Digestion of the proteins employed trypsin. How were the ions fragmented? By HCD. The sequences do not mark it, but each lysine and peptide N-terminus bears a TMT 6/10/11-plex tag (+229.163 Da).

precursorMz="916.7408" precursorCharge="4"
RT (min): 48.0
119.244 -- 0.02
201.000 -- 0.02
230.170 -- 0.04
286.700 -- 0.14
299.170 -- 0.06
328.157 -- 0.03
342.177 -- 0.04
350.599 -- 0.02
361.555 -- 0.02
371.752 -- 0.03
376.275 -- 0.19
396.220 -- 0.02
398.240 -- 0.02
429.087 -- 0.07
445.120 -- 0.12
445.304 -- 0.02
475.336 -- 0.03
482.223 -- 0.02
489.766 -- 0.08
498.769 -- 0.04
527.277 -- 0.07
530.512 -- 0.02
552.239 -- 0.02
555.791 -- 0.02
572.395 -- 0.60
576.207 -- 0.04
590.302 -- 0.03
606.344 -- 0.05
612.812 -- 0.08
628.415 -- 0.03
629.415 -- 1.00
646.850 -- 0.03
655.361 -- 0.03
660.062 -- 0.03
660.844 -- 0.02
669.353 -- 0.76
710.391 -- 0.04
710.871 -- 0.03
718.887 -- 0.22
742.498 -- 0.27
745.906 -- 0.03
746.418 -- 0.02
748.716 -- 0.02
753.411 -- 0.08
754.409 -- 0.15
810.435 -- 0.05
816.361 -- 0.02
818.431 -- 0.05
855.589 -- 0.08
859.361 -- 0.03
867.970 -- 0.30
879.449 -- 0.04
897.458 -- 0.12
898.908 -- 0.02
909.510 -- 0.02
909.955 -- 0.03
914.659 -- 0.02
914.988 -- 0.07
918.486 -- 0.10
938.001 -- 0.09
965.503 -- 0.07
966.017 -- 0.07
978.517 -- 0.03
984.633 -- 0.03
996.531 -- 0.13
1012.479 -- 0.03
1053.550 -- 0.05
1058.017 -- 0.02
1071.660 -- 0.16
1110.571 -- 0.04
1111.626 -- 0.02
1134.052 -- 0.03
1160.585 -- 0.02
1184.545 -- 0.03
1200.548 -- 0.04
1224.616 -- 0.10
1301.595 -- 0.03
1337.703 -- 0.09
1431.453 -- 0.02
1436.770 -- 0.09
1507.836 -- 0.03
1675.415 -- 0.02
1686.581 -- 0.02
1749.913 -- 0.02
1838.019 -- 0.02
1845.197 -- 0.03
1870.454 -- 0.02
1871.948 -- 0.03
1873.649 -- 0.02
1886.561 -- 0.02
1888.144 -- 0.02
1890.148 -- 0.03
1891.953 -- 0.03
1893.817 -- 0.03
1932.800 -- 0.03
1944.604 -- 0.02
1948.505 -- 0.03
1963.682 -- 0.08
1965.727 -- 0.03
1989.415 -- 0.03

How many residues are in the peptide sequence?
It has 33 residues.

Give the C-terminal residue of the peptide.
Lysine, K.

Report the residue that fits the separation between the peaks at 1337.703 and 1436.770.
Gap of 99.067 observed, consistent with residue mass 99.068 for valine (V).

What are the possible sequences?
AASFFGSVGGNIVAQVTGMGDNPSVSELIGPVK (highly likely)

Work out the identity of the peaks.
230.170: intact tag, 286.700: y(3)^2+, 299.170: internal VAQ, 342.177: internal GGNI, 371.752: y(5)^2+, 376.275: y(1), 398.240: internal NIVA, 475.336: y(2), 572.395: y(3), 606.344: b(4), 629.415: y(4), 742.498: y(5), 753.411: b(5), 810.435: b(6), 855.589: y(6), 879.449: b(7)-H2O, 897.458: b(7), 914.988: y(16)^2+, 965.503: y(17)^2+, 978.517: b(8)-H2O, 984.633: y(7), 996.531: b(8), 1053.550: b(9), 1071.660: y(8), 1110.571: b(10), 1224.616: b(11), 1337.703: b(12), 1436.770: b(13)

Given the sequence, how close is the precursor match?
Using the theoretical m/z of 916.7419, one obtains an error of -1.2 ppm.

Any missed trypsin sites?
Missed cleavages: none.